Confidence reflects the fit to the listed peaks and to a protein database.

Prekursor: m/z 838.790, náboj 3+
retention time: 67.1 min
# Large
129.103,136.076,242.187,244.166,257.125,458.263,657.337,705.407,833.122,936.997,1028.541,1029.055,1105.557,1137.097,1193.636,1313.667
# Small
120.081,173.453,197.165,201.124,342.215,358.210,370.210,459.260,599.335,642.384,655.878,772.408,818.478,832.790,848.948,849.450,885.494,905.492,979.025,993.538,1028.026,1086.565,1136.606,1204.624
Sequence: KLTDAIGDRVQLVGDDLFVTNPK
Match confidence: secure
Modifications: none
Molecular formula: C111H184N30O36
Calculated monoisotopic mass: 2513.3490 Da
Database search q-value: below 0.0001
Annotation: {"y2": 244.166, "y3": 358.210, "y4": 459.260, "y7": 818.478, "y10": 1105.557, "y11": 1204.624, "y17++": 936.997, "y18++": 993.538, "y19++": 1029.055, "y20++": 1086.565, "y21++": 1137.097, "y22++": 1193.636, "b2": 242.187, "b4": 458.263, "b6": 642.384, "b11++": 599.335, "b12++": 655.878, "b16++": 848.948, "b17++": 905.492, "b18++": 979.025, "y1-H2O": 129.103, "p-H2O+++": 832.790, "p-NH3+++": 833.122, "int. VT": 201.124, "immonium F": 120.081, "b16++ isotope": 849.450}

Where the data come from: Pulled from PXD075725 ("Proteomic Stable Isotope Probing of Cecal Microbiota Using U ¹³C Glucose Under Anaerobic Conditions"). Experimental condition: organism: mouse cecal microbiota; treatment: 100% U-13C glucose labelling; medium: deoxygenated M9 medium with 0.3 g/L sodium thioglycolate; setting: anaerobic incubation. Enzymatic digestion was performed using trypsin. Instrument: Orbitrap Fusion Lumos (fragmentation by HCD).